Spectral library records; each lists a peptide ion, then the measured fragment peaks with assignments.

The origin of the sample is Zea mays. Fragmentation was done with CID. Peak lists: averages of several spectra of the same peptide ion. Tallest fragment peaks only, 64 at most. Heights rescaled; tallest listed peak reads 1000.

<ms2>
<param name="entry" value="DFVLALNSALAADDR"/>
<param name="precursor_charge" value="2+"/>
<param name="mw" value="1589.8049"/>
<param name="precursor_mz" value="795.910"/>
<m_z>235.105 244.161 263.097 313.216 362.167 405.169 442.256 470.255 470.284 475.245 476.198 512.299 546.284 547.239 583.333 607.304 615.823 659.364 660.322 664.788 682.402 683.855 731.358 773.399 786.901 818.390 821.402 908.434 915.400 932.431 940.913 1007.501 1028.481 1045.511 1099.518 1116.548 1120.587 1229.625 1230.633 1249.630 1250.615</m_z>
<intensity>174 171 595 149 559 163 130 193 74 380 196 102 463 315 234 122 152 207 226 185 171 71 347 156 140 527 238 765 143 1000 107 406 139 664 115 845 194 234 239 205 141</intensity>
<annotation>"a2" "" "b2" "" "b3" "y3" "" "" "" "b4" "y4" "" "b5" "y5" "" "" "" "b6" "y6" "" "" "" "y7" "b7" "precursor-18^2" "y8" "" "" "y9-17" "y9" "" "" "y10-17" "y10" "y11-17" "y11" "" "y12" "y12 13C" "" ""</annotation>
</ms2>
Probability correct: 99%

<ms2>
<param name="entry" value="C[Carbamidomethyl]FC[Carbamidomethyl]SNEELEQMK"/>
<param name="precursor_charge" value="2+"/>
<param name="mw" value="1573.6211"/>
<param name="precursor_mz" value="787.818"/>
<m_z>280.105 308.100 406.205 468.130 535.246 555.160 559.263 634.258 648.327 658.335 777.370 778.800 906.410 918.338 1020.453 1098.557 1107.484 1267.513</m_z>
<intensity>581 226 209 357 314 141 1000 236 307 331 355 282 273 156 277 380 505 409</intensity>
<annotation>"a2" "b2" "y3" "b3" "y4" "b4" "" "y10^2" "y5" "" "y6" "precursor-18^2" "y7" "" "y8" "" "y9" "y10"</annotation>
</ms2>
Probability correct: 99%

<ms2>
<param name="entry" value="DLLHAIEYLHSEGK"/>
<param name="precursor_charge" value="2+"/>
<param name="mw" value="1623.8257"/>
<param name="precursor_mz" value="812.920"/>
<m_z>201.119 315.161 420.203 451.263 479.252 540.249 550.290 557.259 597.797 603.305 642.313 642.814 663.375 670.339 698.856 703.839 711.352 712.852 728.372 740.369 749.870 755.393 755.897 792.414 794.899 795.376 803.906 804.403 815.401 833.403 925.458 955.473 962.448 1000.461 1068.560 1075.527 1146.563 1149.568 1205.613 1283.621</m_z>
<intensity>89 85 321 214 544 71 890 534 79 139 814 1000 339 300 543 108 136 61 73 182 150 95 125 241 108 87 480 675 202 309 41 182 660 68 208 826 723 70 117 141</intensity>
<annotation>"a2" "y3-18" "y4" "a4" "b4" "" "b5" "y5" "" "b10^2" "y11^2" "y11^2 13C" "b6" "y6" "y12^2" "" "b12^2" "" "" "" "" "y13^2" "y13^2 13C" "b7" "" "" "precursor-18^2" "precursor-17^2" "y7-18" "y7" "" "b8" "y8" "" "b9" "y9" "y10" "" "b10" "y11"</annotation>
</ms2>
Probability correct: 99%

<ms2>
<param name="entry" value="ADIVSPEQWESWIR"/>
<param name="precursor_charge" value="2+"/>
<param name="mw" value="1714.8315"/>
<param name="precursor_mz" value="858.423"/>
<m_z>272.155 284.190 288.197 300.149 342.161 359.186 369.169 371.222 373.165 387.181 399.217 441.224 442.186 458.254 468.238 486.249 561.305 583.295 615.789 659.305 664.302 690.347 708.838 712.340 717.822 765.382 765.878 774.358 840.395 849.411 849.904 850.406 876.421 891.428 1004.479 1023.475 1026.476 1028.484 1057.539 1133.524 1134.521 1155.523 1156.516 1208.542 1214.544 1230.572 1317.605 1337.583 1416.653 1417.670 1434.637 1435.641</m_z>
<intensity>130 88 93 731 67 58 99 188 118 154 569 138 79 228 176 736 231 88 754 747 94 359 262 93 805 137 152 193 161 91 136 172 409 65 196 96 88 52 66 110 114 33 65 99 67 1000 730 42 105 127 142 176</intensity>
<annotation>"a3" "" "y2" "b3" "" "" "" "a4" "" "" "b4" "" "int. SPEQ" "a5" "b5-18" "b5" "y4" "b6" "y9^2" "y10^2" "" "y5" "y11^2" "b7" "" "y12^2" "y12^2 13C" "" "b8" "precursor-18^2" "precursor-17^2" "precursor-17^2 13C" "y6" "" "y7" "" "b9" "" "" "y8" "y8 13C" "b10" "" "" "" "y9" "y10" "" "" "" "" ""</annotation>
</ms2>
Probability correct: 99%

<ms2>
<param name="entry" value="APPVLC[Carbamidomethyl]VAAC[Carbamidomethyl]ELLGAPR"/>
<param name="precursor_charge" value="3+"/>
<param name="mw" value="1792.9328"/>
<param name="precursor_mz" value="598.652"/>
<m_z>400.223 404.715 407.258 478.295 513.305 547.318 626.390 638.326 737.392 755.430 808.425 813.407 814.402 879.463 915.459 948.486 986.495 1039.489 1057.533 1100.529 1168.530</m_z>
<intensity>919 105 108 181 1000 109 527 306 445 396 477 242 250 432 248 97 204 122 115 310 260</intensity>
<annotation>"y4" "" "int. PPVL" "b5" "y5" "" "y6" "b6" "b7" "y7" "b8" "y15^2" "" "b9" "y8" "" "y9" "b10" "y10" "" "b11"</annotation>
</ms2>
Probability correct: 98%